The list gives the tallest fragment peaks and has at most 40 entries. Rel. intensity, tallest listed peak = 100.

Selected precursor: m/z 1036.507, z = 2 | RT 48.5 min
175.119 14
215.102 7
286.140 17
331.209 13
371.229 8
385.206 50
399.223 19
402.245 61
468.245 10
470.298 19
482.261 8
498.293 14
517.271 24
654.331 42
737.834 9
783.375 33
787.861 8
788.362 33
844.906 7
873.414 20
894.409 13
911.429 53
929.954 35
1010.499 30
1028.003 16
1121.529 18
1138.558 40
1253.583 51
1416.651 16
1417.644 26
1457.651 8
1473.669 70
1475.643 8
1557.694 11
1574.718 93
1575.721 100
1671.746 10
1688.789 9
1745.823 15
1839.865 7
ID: VDLGITGYDQVQEHDAGVR
Confidence in the match: 0.99
Competing matches: n/a
Elemental formula: C88H138N26O32
Bond coverage: 15 of 18
Source protein: ATP phosphoribosyltransferase (SMACR_02770, A0A8S8ZZE3)
Location: 71-89
Organism: Sordaria macrospora
Residues the ladder does not order: V1-D2, L3-G4, G17-V18
Annotation:
- y1+, 175.119
- y3+, 331.209
- y4+, 402.245
- y5+, 517.271
- y6+, 654.331
- y7+, 783.375
- y8+, 911.429
- y9+, 1010.499
- y10+, 1138.558
- y11+, 1253.583
- y12+, 1416.651
- y13+, 1473.669
- y14+, 1574.718
- y14++, 787.861
- b2+, 215.102
- b4+, 385.206
- b5+, 498.293
- y8-NH3+, 894.409
- y10-NH3+, 1121.529
- y14-NH3+, 1557.694
- a5+, 470.298
- DLG internal, 286.140
- DLGI internal, 399.223
- y12+ M+1, 1417.644
- y14+ M+1, 1575.721

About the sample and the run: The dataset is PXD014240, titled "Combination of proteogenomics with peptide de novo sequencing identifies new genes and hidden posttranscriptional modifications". Species: Sordaria macrospora. Sample conditions: strain: R19027 (wild type); genotype: wild type; genome: PRJNA391581; material: mycelium; time: 7 days; medium: BMM liquid medium; method: trypsin digestion, pH 8. The digestion used trypsin.